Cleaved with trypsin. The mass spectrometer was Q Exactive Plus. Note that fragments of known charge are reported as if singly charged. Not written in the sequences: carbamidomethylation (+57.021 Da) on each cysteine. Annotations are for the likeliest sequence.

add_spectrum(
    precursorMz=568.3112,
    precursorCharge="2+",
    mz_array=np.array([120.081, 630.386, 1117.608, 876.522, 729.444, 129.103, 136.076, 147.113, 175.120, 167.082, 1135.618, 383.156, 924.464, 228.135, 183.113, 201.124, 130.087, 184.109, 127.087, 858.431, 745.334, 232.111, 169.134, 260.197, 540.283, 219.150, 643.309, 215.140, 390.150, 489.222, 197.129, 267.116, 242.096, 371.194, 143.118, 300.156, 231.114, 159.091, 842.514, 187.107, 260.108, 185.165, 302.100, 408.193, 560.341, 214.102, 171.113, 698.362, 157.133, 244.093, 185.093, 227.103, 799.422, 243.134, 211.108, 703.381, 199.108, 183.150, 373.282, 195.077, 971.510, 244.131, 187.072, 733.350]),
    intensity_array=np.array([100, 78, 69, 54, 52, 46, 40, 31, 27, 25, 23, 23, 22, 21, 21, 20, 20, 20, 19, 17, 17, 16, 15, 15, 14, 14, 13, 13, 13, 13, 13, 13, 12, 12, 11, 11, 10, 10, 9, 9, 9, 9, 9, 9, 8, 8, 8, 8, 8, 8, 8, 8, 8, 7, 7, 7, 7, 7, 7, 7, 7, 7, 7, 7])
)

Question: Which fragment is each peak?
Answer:
- y1, 147.113
- y2, 260.197
- y3, 373.282
- y6, 630.386
- y8, 876.522
- b2, 260.108
- y1-H2O, 129.103
- y1-NH3, 130.087
- b2-H2O, 242.096
- b3-NH3, 390.150
- b4-NH3, 489.222
- b7-H2O, 745.334
- b9-H2O, 971.510
- a2, 232.111
- p, 1135.618
- int. VAG, 228.135
- int. GEL, 300.156
- int. AGEL, 371.194
- imm F, 120.081

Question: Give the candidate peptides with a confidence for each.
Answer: QMFVAGELLK
Chance of being right: 0.99

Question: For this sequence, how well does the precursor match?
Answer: Taking 568.3126 as the calculated m/z, the error equals -2.5 ppm.